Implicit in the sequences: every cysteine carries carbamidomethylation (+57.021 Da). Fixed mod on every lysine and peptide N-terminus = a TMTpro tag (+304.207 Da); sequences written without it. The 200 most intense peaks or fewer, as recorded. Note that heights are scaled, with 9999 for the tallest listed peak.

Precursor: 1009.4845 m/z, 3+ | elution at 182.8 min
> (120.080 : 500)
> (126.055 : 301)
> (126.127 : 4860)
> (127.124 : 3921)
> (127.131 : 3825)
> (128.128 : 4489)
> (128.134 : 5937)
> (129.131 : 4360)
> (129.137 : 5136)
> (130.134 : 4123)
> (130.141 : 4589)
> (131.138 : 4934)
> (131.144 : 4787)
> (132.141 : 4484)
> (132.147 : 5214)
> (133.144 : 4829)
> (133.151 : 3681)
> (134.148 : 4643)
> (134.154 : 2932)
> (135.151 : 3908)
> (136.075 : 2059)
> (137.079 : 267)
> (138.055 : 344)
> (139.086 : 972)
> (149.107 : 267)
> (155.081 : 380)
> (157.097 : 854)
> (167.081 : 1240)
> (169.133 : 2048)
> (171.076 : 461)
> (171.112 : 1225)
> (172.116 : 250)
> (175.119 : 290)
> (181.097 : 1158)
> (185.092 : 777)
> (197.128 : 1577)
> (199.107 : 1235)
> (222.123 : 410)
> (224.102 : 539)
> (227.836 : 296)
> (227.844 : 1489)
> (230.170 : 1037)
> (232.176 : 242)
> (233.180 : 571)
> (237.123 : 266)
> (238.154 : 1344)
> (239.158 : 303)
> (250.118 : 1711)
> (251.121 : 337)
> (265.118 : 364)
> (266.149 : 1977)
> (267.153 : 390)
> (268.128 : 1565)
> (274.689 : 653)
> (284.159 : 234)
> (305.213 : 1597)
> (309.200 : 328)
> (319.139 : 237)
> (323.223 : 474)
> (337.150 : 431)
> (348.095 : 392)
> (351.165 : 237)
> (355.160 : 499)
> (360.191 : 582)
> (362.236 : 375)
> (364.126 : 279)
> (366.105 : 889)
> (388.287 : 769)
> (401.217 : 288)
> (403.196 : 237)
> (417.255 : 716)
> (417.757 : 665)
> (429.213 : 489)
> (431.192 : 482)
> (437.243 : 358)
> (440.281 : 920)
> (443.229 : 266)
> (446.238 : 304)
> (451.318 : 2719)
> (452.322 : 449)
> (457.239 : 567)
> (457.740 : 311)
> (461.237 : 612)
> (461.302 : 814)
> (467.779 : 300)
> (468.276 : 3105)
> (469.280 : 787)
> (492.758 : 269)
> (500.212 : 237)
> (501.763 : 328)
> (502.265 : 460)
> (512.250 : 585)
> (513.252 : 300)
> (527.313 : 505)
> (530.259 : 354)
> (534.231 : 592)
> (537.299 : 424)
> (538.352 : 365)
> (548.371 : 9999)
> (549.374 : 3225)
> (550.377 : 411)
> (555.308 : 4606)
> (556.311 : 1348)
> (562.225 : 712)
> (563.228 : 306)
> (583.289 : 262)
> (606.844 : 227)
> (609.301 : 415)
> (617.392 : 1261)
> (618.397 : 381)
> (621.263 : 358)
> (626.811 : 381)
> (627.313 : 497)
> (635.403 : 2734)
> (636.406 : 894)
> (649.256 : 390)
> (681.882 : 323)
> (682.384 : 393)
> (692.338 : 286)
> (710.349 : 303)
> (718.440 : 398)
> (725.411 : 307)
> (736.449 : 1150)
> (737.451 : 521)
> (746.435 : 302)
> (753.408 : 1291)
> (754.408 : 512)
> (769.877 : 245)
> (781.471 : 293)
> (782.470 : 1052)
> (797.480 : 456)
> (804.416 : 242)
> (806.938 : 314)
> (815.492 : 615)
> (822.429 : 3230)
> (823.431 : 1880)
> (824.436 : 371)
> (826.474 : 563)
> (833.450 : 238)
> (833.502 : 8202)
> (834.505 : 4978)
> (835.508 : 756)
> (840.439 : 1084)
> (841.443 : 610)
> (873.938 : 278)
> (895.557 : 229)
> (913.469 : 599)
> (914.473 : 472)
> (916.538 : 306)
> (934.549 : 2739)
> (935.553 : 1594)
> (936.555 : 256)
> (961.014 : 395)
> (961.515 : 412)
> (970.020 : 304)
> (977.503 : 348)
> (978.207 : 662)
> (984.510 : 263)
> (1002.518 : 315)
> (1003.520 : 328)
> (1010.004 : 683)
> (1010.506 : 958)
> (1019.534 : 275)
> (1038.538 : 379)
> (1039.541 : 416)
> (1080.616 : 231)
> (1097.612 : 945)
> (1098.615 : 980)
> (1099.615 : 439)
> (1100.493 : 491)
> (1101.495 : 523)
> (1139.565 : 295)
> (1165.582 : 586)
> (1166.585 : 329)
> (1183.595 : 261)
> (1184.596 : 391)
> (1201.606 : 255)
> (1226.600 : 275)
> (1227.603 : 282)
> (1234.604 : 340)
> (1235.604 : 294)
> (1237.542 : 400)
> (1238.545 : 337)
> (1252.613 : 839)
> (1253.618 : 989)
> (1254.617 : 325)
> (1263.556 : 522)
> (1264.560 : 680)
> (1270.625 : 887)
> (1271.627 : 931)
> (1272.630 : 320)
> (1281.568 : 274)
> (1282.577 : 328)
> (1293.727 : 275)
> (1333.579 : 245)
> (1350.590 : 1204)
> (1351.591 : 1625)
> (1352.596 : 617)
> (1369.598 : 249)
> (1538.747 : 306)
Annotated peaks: reporter ion = 126.13, reporter ion = 127.12, reporter ion = 127.13, reporter ion = 128.13, reporter ion = 128.13, reporter ion = 129.13, reporter ion = 129.14, reporter ion = 130.13, reporter ion = 130.14, reporter ion = 131.14, reporter ion = 131.14, reporter ion = 132.14, reporter ion = 132.15, reporter ion = 133.14, reporter ion = 133.15, reporter ion = 134.15, reporter ion = 134.15, reporter ion = 135.15, immonium Y = 136.08, immonium Y iso1 = 137.08, SP-CO internal = 157.10, SP-H2O internal = 167.08, PV-CO internal = 169.13, PT-CO internal = 171.11, PT-CO internal iso1 = 172.12, PT-H2O internal = 181.10, SP internal = 185.09, PV internal = 197.13, PT internal = 199.11, TY-CO internal = 237.12, TY internal = 265.12, y2++ = 274.69, tag ion = 305.21, y3-H2O++ = 309.20, PTS(+79.97)-H2O internal = 348.10, PVY internal = 360.19, S(+79.97)PV internal = 364.13, PTS(+79.97) internal = 366.11, y5++ = 417.26, y5++ iso1 = 417.76, a1 = 440.28, y1 = 451.32, y1 iso1 = 452.32, PVYT internal = 461.24, y6++ = 467.78, b1 = 468.28, b1 iso1 = 469.28, a2 = 527.31, b2-H2O = 537.30, y2 = 548.37, y2 iso1 = 549.37, y2 iso2 = 550.38, b2 = 555.31, b2 iso1 = 556.31, PTS(+79.97)PV internal = 562.23, PTS(+79.97)PV internal iso1 = 563.23, y3-H2O = 617.39, y3-H2O iso1 = 618.40, y3 = 635.40, y3 iso1 = 636.41, y10-H3PO4++ = 681.88, y10-H3PO4++ iso1 = 682.38, y4-H2O = 718.44, a4 = 725.41, y4 = 736.45, y4 iso1 = 737.45, b4 = 753.41, b4 iso1 = 754.41, y5-H2O = 815.49, b5-H3PO4 = 822.43, b5-H3PO4 iso1 = 823.43, b5-H3PO4 iso2 = 824.44, y5 = 833.50, y5 iso1 = 834.51, y5 iso2 = 835.51, y6-H2O = 916.54, y6 = 934.55, y6 iso1 = 935.55, y6 iso2 = 936.56, y7 = 1097.61, y7 iso1 = 1098.62, y7 iso2 = 1099.62, b7-H2O = 1100.49, b7-H2O iso1 = 1101.50, b8-H3PO4 = 1183.60, b8-H2O = 1263.56, b8-H2O iso1 = 1264.56, b9-H3PO4 = 1270.63, b9-H3PO4 iso1 = 1271.63, b9-H3PO4 iso2 = 1272.63, b8 = 1281.57, b8 iso1 = 1282.58, y9 = 1293.73, b9-H2O = 1350.59, b9-H2O iso1 = 1351.59, b9-H2O iso2 = 1352.60
Assignment: YSPTS(+79.97)PTYSPTS(+79.97)PVYTPTSPK
Conf.: long shot
Close rivals: YSPTSPTYS(+79.97)PTS(+79.97)PVYTPTSPK (long shot); YSPTSPTY(+79.97)SPTS(+79.97)PVYTPTSPK (long shot); YSPTSPT(+79.97)YSPTS(+79.97)PVYTPTSPK (long shot)
Observed mass: 3025.432 Da

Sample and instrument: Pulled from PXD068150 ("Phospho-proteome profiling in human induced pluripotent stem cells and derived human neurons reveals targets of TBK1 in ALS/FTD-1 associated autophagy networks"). The sample derives from Homo sapiens. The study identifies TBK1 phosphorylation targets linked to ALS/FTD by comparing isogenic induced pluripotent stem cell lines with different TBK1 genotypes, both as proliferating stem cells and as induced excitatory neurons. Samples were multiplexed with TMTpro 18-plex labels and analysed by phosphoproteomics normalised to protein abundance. Sample details: method: TMTpro 18-plex, Orbitrap HCD MS2. The proteins underwent trypsin digestion. Note that fragmentation was by HCD.